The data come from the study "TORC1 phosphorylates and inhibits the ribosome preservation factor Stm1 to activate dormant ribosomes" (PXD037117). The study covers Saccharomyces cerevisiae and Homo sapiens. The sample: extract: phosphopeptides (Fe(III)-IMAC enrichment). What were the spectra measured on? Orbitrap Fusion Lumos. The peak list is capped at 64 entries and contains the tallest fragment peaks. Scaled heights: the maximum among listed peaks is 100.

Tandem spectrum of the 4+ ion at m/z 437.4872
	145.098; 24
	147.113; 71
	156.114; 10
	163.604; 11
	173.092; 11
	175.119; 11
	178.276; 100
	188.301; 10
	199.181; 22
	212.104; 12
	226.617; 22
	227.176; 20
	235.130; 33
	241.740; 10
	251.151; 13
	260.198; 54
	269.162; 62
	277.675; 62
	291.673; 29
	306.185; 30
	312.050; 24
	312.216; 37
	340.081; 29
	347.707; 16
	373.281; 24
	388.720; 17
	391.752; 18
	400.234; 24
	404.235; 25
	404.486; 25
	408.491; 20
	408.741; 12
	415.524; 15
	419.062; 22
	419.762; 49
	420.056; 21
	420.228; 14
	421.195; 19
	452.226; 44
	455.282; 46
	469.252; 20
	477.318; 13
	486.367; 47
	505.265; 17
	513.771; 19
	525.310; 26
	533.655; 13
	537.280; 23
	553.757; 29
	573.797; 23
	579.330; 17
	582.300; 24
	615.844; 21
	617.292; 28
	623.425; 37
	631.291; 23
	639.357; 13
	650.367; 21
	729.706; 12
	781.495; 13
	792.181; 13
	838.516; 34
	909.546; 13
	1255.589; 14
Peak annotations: {"y1 +K": 147.113, "y2 +I": 260.198, "y3 +I": 373.281, "y4 +L": 486.367, "y5 +H": 623.425, "y5 2+": 312.216, "y7 +SA": 781.495, "y8 +G": 838.516, "y8 2+": 419.762, "y9 +A": 909.546, "y9 2+": 455.282, "b3 +KRD": 400.234, "b12 2+": 631.291, "b12 3+": 421.195, "y11-H2O 2+": 525.310, "b4-H3PO4": 469.252, "b4-H3PO4 2+": 235.130, "b5-H3PO4 2+": 291.673, "b6-H3PO4": 639.357, "b11-H3PO4 2+": 513.771, "b11-H2O 2+": 553.757, "b12-H3PO4 2+": 582.300, "internal-TA-CO": 145.098, "internal-TA": 173.092, "internal-LI-CO": 199.181, "internal-LI": 227.176, "internal-HL": 251.151, "internal-HLII": 477.318}
Proposed peptide: KRDS(+79.97)LGTAGSAHLIIK, probability 98%
Modified residues: phosphorylation on S4; Error: +0.4 ppm; Explained intensity: 48%; Cleavages seen: 9 of 15; Measured neutral mass: 1745.920 Da; Order not fixed by the main ion series: K1-D3, S4-T7, S10-A11